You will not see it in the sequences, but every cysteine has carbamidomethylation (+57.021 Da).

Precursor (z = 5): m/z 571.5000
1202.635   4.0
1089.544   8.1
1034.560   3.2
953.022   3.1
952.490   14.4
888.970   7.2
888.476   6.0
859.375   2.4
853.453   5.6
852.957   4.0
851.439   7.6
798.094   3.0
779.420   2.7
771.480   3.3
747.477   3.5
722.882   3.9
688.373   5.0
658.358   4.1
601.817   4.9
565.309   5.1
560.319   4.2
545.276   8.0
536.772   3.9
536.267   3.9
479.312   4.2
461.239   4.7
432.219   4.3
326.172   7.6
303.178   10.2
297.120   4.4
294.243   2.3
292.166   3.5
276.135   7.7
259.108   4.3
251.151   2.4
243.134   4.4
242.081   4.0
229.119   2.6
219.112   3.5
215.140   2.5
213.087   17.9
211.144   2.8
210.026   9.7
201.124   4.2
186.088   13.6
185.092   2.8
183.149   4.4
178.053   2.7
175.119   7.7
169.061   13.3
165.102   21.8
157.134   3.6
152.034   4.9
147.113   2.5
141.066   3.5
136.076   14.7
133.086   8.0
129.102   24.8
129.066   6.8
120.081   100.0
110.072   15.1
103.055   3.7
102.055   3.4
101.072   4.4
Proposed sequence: FQGQPDIYKAFLEILHTYQKEQR as its M+1 isotope [strong, 85%] / something else [very weak, 15%]
Monoisotopic mass: 2851.4657 Da; Matched intensity: 70%; Taxon: Homo sapiens; Order not fixed by the main ion series: F1-Q2, G3-Q4, P5-K9
Peak assignments:
1202.635   4.0 = y9
1089.544   8.1 = y8
1034.560   3.2 = none
953.022   3.1 = none
952.490   14.4 = y7
888.970   7.2 = y14++ M+1
888.476   6.0 = y14++
859.375   2.4 = none
853.453   5.6 = y13++ M+1
852.957   4.0 = y13++
851.439   7.6 = y6
798.094   3.0 = y19+++
779.420   2.7 = y12++
771.480   3.3 = none
747.477   3.5 = none
722.882   3.9 = y11++
688.373   5.0 = y5
658.358   4.1 = y10++
601.817   4.9 = y9++
565.309   5.1 = none
560.319   4.2 = y4
545.276   8.0 = y8++
536.772   3.9 = y8-H2O++ M+1
536.267   3.9 = y8-H2O++
479.312   4.2 = none
461.239   4.7 = internal AFLE
432.219   4.3 = y3
326.172   7.6 = internal PDI
303.178   10.2 = y2
297.120   4.4 = none
294.243   2.3 = none
292.166   3.5 = internal YK
276.135   7.7 = b2
259.108   4.3 = b2-NH3
251.151   2.4 = internal LH
243.134   4.4 = internal LE
242.081   4.0 = none
229.119   2.6 = internal DI
219.112   3.5 = internal AF
215.140   2.5 = internal LE-CO
213.087   17.9 = internal PD
211.144   2.8 = none
210.026   9.7 = none
201.124   4.2 = internal DI-CO
186.088   13.6 = internal QG
185.092   2.8 = internal PD-CO
183.149   4.4 = none
178.053   2.7 = none
175.119   7.7 = y1
169.061   13.3 = none
165.102   21.8 = none
157.134   3.6 = none
152.034   4.9 = none
147.113   2.5 = none
141.066   3.5 = none
136.076   14.7 = imm. Y
133.086   8.0 = none
129.102   24.8 = none
129.066   6.8 = none
120.081   100.0 = imm. F
110.072   15.1 = imm. H
103.055   3.7 = none
102.055   3.4 = imm. E
101.072   4.4 = imm. Q

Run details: Species sampled: Homo sapiens. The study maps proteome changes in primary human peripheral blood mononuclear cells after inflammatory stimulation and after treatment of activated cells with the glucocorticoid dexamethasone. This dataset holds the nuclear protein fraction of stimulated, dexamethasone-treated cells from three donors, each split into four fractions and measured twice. The peptides come from proteins digested with trypsin. MS/MS fragmentation: HCD.